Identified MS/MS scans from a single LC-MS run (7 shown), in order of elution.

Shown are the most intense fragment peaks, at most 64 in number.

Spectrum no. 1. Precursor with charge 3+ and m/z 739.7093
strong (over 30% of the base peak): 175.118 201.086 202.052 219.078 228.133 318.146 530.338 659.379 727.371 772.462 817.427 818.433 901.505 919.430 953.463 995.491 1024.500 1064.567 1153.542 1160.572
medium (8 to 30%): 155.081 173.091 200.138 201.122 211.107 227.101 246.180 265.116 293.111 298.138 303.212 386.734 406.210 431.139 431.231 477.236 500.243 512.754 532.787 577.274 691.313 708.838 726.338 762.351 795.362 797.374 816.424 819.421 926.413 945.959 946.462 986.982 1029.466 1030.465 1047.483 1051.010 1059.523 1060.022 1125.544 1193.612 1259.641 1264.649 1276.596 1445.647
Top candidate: VQVERDPEAEYEIENLKR
Chance of being right: 99%
Assignments:
mz,ion
175.118,y1
303.212,y2
530.338,y4
659.379,y5
772.462,y6
386.734,y6^2
901.505,y7
1064.567,y8
532.787,y8^2
1193.612,y9
1264.649,y10
945.959,y15^2
995.491,y16^2
1059.523,y17^2
228.133,b2
727.371,b6
953.463,b8
477.236,b8^2
1024.500,b9
512.754,b9^2
1153.542,b10
577.274,b10^2
1445.647,b12
986.982,y16-NH3^2
1051.010,y17-NH3^2
211.107,b2-NH3
200.138,a2
1125.544,a10
173.091,internal EA-CO
201.086,internal EA
227.101,internal PE
265.116,internal EY-CO
293.111,internal EY
298.138,internal PEA
500.243,internal VERD
946.462,y15^2 iso1
1060.022,y17^2 iso1

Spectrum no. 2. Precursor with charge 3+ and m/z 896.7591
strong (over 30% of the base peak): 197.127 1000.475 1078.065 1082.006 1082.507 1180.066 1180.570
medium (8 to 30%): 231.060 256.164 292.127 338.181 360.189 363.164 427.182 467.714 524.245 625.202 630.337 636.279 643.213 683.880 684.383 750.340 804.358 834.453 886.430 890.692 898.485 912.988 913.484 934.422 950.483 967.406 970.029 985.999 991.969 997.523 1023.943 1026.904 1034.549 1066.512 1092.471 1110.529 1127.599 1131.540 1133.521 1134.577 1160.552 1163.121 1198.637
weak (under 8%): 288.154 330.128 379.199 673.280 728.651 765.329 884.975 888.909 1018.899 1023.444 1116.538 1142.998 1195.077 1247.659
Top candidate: DDVPVYPMPRPSTTPTPSPEGEYR
Chance of being right: 90%
Assignments:
mz,ion
338.181,y2
524.245,y4
750.340,y6
934.422,y8
467.714,y8^2
886.430,y16^2
1000.475,y18^2
1082.006,y19^2
1131.540,y20^2
1180.066,y21^2
231.060,b2
330.128,b3
427.182,b4
991.969,y18-NH3^2
360.189,internal PVY
1082.507,y19^2 iso1
1180.570,y21^2 iso1

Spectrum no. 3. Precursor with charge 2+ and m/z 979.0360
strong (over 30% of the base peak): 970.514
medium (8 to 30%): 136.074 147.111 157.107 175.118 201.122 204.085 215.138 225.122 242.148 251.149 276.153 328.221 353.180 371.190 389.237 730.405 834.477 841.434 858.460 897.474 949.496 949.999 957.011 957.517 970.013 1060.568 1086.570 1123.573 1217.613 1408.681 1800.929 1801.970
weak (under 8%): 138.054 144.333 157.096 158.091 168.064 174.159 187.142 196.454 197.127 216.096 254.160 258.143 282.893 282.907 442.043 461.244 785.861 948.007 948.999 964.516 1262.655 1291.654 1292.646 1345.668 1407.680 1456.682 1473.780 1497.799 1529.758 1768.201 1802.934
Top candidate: RPTELVSNPEFILGGATR
Chance of being right: 90%
Assignments:
mz,ion
175.118,y1
461.244,y5
834.477,y8
1060.568,y10
1473.780,y14
1800.929,y17
254.160,b2
897.474,b8
1123.573,b10
841.434,b16^2
157.107,y1-H2O
158.091,y1-NH3
970.013,precursor-H2O^2
970.514,precursor-NH3^2

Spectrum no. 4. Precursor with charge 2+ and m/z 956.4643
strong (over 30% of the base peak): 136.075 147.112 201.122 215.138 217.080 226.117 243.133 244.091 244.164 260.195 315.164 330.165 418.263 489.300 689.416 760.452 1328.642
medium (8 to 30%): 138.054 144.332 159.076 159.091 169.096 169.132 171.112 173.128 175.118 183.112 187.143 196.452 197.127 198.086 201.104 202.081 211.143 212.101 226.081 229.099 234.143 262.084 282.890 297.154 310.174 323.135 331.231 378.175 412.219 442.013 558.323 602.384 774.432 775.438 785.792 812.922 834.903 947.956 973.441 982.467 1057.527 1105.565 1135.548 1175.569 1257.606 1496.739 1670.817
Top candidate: QNPMLAEAYSNLGNVYK
Chance of being right: 90%
Assignments:
mz,ion
147.112,y1
310.174,y2
1057.527,y9
1257.606,y11
1328.642,y12
226.081,b2-NH3
323.135,b3-NH3
947.956,precursor-NH3^2
136.075,immonium Y

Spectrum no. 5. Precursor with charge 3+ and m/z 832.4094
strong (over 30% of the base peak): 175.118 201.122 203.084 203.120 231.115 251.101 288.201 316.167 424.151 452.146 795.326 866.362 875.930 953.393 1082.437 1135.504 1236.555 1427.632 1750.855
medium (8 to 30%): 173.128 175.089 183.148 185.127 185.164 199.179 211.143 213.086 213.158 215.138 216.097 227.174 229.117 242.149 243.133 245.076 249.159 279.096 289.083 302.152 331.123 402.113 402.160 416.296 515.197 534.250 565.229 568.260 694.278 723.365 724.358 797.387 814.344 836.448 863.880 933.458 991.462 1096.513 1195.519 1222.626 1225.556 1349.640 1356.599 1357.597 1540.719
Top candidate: MVATNDLPLLAMEYC[+57.0215]QGGDLRK
Chance of being right: 90%
Assignments:
mz,ion
416.296,y3
933.458,y8
1096.513,y9
1225.556,y10
1356.599,y11
1427.632,y12
1540.719,y13
1750.855,y15
875.930,y15^2
231.115,b2
302.152,b3
203.120,a2
316.167,internal LAM
331.123,internal TND
402.160,internal ATND
424.151,internal MEY
1357.597,y11 iso1

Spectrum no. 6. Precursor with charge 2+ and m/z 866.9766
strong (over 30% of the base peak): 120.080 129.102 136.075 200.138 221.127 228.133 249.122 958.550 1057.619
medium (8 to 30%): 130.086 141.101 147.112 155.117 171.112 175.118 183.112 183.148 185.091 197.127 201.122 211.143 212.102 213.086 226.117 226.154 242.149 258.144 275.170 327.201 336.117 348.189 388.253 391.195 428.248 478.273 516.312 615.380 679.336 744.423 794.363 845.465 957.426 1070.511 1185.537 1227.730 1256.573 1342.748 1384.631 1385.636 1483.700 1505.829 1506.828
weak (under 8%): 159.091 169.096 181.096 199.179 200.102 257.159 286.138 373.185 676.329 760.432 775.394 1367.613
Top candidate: NLYDGLVLTEVQIQK
Chance of being right: 99%
Assignments:
mz,ion
147.112,y1
275.170,y2
388.253,y3
516.312,y4
615.380,y5
744.423,y6
845.465,y7
958.550,y8
1057.619,y9
1227.730,y11
1342.748,y12
228.133,b2
391.195,b3
676.329,b6
775.394,b7
129.102,y1-H2O
130.086,y1-NH3
257.159,y2-H2O
258.144,y2-NH3
373.185,b3-H2O
200.138,a2
171.112,internal GL
242.149,internal QI
286.138,internal DGL
336.117,internal YDG
136.075,immonium Y

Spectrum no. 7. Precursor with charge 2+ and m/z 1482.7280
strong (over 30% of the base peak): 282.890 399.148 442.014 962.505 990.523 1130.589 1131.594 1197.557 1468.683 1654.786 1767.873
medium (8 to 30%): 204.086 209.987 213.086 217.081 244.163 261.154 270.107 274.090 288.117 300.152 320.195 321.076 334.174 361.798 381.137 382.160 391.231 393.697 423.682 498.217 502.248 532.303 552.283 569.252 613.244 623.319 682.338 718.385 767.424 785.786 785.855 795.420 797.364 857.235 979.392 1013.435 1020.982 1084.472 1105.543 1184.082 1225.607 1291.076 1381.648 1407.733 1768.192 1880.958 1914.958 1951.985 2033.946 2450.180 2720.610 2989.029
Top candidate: DTALDPGEDVALLSVSFEDAEATQVFPK
Chance of being right: 90%
Assignments:
mz,ion
244.163,y2
391.231,y3
990.523,y9
1105.543,y10
1381.648,y12
1468.683,y13
1654.786,y15
1767.873,y16
1880.958,y17
1951.985,y18
217.081,b2
288.117,b3
1013.435,b10
1084.472,b11
1197.557,b12
270.107,b3-H2O
498.217,b5-H2O
300.152,internal ALD
334.174,internal VSF
399.148,internal DPGE
569.252,internal PGEDVA

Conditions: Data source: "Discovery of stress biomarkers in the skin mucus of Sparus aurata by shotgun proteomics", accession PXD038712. Derived from Sparus aurata. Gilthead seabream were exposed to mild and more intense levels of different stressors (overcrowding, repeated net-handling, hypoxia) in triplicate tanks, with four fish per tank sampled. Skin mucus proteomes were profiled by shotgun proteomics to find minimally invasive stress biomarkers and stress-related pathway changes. Recorded for this sample: material: skin mucus; treatment: hypoxia. Digestion protease: trypsin. Instrument used: Q Exactive.